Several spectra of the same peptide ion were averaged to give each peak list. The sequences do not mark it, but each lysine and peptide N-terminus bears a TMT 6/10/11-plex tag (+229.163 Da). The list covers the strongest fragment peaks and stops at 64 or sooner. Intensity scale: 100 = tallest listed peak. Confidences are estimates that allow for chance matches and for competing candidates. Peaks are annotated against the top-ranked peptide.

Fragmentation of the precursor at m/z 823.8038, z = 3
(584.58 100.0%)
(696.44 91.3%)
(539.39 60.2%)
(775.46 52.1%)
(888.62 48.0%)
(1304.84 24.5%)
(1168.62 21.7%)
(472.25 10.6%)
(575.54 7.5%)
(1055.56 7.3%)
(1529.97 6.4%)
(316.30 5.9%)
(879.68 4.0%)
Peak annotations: y(5) (539.39) | b(8)-H2O(2+) (575.54) | b(8)(2+) (584.58) | b(4) (696.44) | y(7) (775.46) | y(8) (888.62) | y(14) (1529.97)
Peptide candidates:
  TDLHPFNIPAFVLVHPVAPR (0.90)
Elemental formula: C115[13C]4H182N29[15N]O27 | Calculated mass: 2468.3895 Da | Cleavages seen: 6 of 19 | Order not shown by the fragments: T1-H4, P5-F6, N7-I8, P9-V12, V14-H15, P16-R20

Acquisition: The sample originates from Zea mays. The experiment used CID for fragmentation. MS2 resolution: low (0.5 m/z tolerance).